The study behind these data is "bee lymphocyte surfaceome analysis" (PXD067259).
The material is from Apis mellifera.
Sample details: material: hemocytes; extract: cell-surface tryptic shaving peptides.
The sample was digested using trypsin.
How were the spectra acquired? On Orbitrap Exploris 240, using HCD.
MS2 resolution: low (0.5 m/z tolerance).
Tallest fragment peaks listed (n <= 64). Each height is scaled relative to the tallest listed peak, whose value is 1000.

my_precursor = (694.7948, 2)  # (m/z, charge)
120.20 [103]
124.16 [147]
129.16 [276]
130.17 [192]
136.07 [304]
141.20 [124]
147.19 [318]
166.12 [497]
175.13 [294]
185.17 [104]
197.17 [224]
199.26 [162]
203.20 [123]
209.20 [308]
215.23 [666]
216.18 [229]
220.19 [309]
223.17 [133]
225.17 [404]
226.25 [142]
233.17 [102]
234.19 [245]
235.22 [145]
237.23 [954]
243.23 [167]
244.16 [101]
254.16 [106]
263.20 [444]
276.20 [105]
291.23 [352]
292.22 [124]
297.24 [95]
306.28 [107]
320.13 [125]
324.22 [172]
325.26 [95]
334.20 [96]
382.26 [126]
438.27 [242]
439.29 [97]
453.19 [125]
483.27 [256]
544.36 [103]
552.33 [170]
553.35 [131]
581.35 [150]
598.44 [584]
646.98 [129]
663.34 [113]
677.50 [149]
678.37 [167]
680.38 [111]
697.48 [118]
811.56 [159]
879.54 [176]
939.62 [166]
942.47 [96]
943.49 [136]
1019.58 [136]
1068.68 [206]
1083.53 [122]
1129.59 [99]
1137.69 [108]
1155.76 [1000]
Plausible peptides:
1. ELGM[Oxidation]DM[Oxidation]QNFGSK | confident, 99%
Modified residues: oxidation on M4 and oxidation on M6
Molecular formula: C56H89N15O22S2
Calculated monoisotopic mass: 1387.5748 Da
Precursor error: +0.2 ppm
Intensity explained: 24%
Precursor neutral mass: 1387.575 Da
Fragment matches: 120.20 (immonium F) | 129.16 (y1-18) | 147.19 (y1) | 215.23 (a2) | 225.17 (b2-18) | 234.19 (y2) | 243.23 (b2) | 291.23 (y3) | 438.27 (y4) | 439.29 (y4+i) | 552.33 (y5) | 663.34 (y6-17) | 680.38 (y6) | 942.47 (y8)